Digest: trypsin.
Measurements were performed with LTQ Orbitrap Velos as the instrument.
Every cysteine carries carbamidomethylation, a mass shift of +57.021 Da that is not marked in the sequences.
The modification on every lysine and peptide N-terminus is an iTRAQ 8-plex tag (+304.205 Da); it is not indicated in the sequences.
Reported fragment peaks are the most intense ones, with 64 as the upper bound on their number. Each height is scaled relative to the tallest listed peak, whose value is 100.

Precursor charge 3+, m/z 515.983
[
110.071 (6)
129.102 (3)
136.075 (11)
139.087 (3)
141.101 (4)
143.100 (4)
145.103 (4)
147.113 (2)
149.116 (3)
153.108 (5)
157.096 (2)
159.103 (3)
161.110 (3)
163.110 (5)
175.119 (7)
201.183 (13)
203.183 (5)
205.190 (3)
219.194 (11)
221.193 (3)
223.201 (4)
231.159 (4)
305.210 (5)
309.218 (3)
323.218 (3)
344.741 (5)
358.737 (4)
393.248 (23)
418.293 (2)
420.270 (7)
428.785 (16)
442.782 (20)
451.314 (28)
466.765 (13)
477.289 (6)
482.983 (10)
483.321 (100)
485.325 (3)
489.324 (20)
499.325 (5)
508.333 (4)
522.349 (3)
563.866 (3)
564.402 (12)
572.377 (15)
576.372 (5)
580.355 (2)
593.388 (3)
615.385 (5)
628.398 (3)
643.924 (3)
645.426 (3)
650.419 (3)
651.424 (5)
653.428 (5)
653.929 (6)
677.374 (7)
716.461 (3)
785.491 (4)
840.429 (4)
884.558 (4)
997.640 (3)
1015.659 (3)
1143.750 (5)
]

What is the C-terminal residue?
It is lysine (K).

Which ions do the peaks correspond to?
451.314 is y1 | 564.402 is y2 | 231.159 is b1++ | 645.426 is b3 | 323.218 is b3++ | 716.461 is b4 | 358.737 is b4++ | 628.398 is b3-NH3 | 785.491 is b5-H3PO4 | 393.248 is b5-H3PO4++ | 884.558 is b6-H3PO4 | 442.782 is b6-H3PO4++ | 997.640 is b7-H3PO4 | 499.325 is b7-H3PO4++ | 483.321 is p-H3PO4+++ | 305.210 is intact tag

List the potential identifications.
1. RLAAS[+79.9663]VLK | 0.99

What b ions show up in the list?
b1, b3 and b4.

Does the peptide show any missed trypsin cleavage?
1, namely after R1.

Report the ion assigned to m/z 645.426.
The ion b3 accounts for m/z 645.426: the first 3 residues (RLA), charge 1+.